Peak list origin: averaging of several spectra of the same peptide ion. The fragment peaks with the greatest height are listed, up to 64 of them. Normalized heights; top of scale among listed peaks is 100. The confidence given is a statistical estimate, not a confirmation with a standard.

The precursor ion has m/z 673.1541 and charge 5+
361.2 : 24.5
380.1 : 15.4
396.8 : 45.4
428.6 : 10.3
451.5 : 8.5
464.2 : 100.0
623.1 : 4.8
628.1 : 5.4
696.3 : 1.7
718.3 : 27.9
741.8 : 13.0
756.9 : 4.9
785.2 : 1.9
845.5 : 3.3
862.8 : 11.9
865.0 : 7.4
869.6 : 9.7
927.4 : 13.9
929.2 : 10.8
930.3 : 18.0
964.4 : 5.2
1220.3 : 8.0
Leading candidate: (itraq8)-M(ox)C(cam)M(ox)PAPTVEQFVEAVTETVLANK(itraq8)R
Probability: 60%
Interpreted peaks:
361.2 : 24.5 y3(2+)
380.1 : 15.4 b3(2+)
396.8 : 45.4 y4(2+)
428.6 : 10.3 ?
451.5 : 8.5 ?
464.2 : 100.0 b5(2+)
623.1 : 4.8 ?
628.1 : 5.4 y14(3+)
696.3 : 1.7 ?
718.3 : 27.9 y10(2+)
741.8 : 13.0 ?
756.9 : 4.9 ?
785.2 : 1.9 ?
845.5 : 3.3 ?
862.8 : 11.9 y21-18(3+)
865.0 : 7.4 ?
869.6 : 9.7 ?
927.4 : 13.9 b5
929.2 : 10.8 b13(2+)
930.3 : 18.0 ?
964.4 : 5.2 b14(2+)
1220.3 : 8.0 b19-18(2+)

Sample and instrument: Species: Arabidopsis thaliana. Fragmentation by CID. The fragment scans are low resolution (about ±0.5 m/z).